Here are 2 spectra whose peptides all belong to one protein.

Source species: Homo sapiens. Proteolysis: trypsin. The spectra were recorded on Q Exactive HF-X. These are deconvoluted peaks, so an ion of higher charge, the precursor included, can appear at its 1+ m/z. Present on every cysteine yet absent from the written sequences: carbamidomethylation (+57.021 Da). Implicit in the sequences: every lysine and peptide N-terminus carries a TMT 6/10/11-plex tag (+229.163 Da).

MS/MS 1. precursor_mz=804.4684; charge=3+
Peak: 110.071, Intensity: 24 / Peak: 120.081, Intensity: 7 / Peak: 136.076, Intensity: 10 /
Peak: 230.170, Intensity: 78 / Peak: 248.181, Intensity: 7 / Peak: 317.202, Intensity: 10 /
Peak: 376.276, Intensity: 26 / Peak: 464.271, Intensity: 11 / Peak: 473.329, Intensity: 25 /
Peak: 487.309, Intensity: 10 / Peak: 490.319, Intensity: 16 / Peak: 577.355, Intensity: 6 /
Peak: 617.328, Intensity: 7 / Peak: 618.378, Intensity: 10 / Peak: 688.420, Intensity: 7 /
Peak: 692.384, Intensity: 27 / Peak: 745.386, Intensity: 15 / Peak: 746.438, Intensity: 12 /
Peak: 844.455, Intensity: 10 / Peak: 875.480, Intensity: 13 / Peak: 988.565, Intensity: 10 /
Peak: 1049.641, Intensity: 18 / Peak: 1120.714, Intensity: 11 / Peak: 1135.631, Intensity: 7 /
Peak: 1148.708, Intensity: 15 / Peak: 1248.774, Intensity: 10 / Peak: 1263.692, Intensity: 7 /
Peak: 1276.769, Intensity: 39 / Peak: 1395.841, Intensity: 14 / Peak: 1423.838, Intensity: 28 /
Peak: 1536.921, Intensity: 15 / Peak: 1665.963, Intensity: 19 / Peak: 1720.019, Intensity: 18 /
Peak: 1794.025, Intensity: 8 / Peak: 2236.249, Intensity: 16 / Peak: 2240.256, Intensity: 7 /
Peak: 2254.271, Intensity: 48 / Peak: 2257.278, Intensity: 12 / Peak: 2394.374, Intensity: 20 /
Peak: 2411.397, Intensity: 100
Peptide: SFIDKVQFLEQQNK (prob. 99%)
Marked peaks:
Peak: 110.071, Intensity: 24 ? / Peak: 120.081, Intensity: 7 immonium F / Peak: 136.076, Intensity: 10 ? /
Peak: 230.170, Intensity: 78 tag ion / Peak: 248.181, Intensity: 7 ? / Peak: 317.202, Intensity: 10 b1 /
Peak: 376.276, Intensity: 26 y1 / Peak: 464.271, Intensity: 11 b2 / Peak: 473.329, Intensity: 25 ? /
Peak: 487.309, Intensity: 10 ? / Peak: 490.319, Intensity: 16 y2 / Peak: 577.355, Intensity: 6 b3 /
Peak: 617.328, Intensity: 7 ? / Peak: 618.378, Intensity: 10 y3 / Peak: 688.420, Intensity: 7 ? /
Peak: 692.384, Intensity: 27 b4 / Peak: 745.386, Intensity: 15 ? / Peak: 746.438, Intensity: 12 y4 /
Peak: 844.455, Intensity: 10 ? / Peak: 875.480, Intensity: 13 y5 / Peak: 988.565, Intensity: 10 y6 /
Peak: 1049.641, Intensity: 18 b5 / Peak: 1120.714, Intensity: 11 a6 / Peak: 1135.631, Intensity: 7 y7 /
Peak: 1148.708, Intensity: 15 b6 / Peak: 1248.774, Intensity: 10 a7 / Peak: 1263.692, Intensity: 7 y8 /
Peak: 1276.769, Intensity: 39 b7 / Peak: 1395.841, Intensity: 14 a8 / Peak: 1423.838, Intensity: 28 b8 /
Peak: 1536.921, Intensity: 15 b9 / Peak: 1665.963, Intensity: 19 b10 / Peak: 1720.019, Intensity: 18 y10 /
Peak: 1794.025, Intensity: 8 b11 / Peak: 2236.249, Intensity: 16 ? / Peak: 2240.256, Intensity: 7 ? /
Peak: 2254.271, Intensity: 48 ? / Peak: 2257.278, Intensity: 12 ? / Peak: 2394.374, Intensity: 20 ? /
Peak: 2411.397, Intensity: 100 p

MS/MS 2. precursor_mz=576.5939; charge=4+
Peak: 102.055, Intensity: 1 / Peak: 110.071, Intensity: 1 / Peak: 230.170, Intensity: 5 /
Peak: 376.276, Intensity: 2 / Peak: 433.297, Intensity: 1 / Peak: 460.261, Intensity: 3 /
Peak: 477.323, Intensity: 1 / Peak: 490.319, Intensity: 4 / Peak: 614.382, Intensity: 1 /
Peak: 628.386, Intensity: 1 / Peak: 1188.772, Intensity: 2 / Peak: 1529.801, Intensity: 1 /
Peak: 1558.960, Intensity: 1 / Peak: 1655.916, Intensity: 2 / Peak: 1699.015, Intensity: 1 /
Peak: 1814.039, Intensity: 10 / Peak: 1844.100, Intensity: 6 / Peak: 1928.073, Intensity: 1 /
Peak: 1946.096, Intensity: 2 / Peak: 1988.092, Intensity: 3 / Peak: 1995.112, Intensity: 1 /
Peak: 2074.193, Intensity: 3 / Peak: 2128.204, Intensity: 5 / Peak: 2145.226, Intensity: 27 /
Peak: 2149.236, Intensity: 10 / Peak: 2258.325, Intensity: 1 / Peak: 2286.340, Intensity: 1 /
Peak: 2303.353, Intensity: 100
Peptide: TEEREQIKLLN[Deamidated]NK (prob. 95%)
Marked peaks:
Peak: 102.055, Intensity: 1 immonium E / Peak: 110.071, Intensity: 1 ? / Peak: 230.170, Intensity: 5 tag ion /
Peak: 376.276, Intensity: 2 y1 / Peak: 433.297, Intensity: 1 ? / Peak: 460.261, Intensity: 3 b2 /
Peak: 477.323, Intensity: 1 ? / Peak: 490.319, Intensity: 4 y2 / Peak: 614.382, Intensity: 1 ? /
Peak: 628.386, Intensity: 1 ? / Peak: 1188.772, Intensity: 2 y6 / Peak: 1529.801, Intensity: 1 ? /
Peak: 1558.960, Intensity: 1 y9 / Peak: 1655.916, Intensity: 2 ? / Peak: 1699.015, Intensity: 1 b10 /
Peak: 1814.039, Intensity: 10 b11 / Peak: 1844.100, Intensity: 6 y11 / Peak: 1928.073, Intensity: 1 b12 /
Peak: 1946.096, Intensity: 2 ? / Peak: 1988.092, Intensity: 3 ? / Peak: 1995.112, Intensity: 1 ? /
Peak: 2074.193, Intensity: 3 ? / Peak: 2128.204, Intensity: 5 ? / Peak: 2145.226, Intensity: 27 ? /
Peak: 2149.236, Intensity: 10 ? / Peak: 2258.325, Intensity: 1 ? / Peak: 2286.340, Intensity: 1 ? /
Peak: 2303.353, Intensity: 100 p

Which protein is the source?
Keratin, type II cytoskeletal 4 (KRT4, P19013).

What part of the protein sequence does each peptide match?
TEEREQIKLLNNK (135-147), SFIDKVQFLEQQNK (150-163).

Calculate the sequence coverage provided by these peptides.
Of 520 residues, they cover 27 (5%).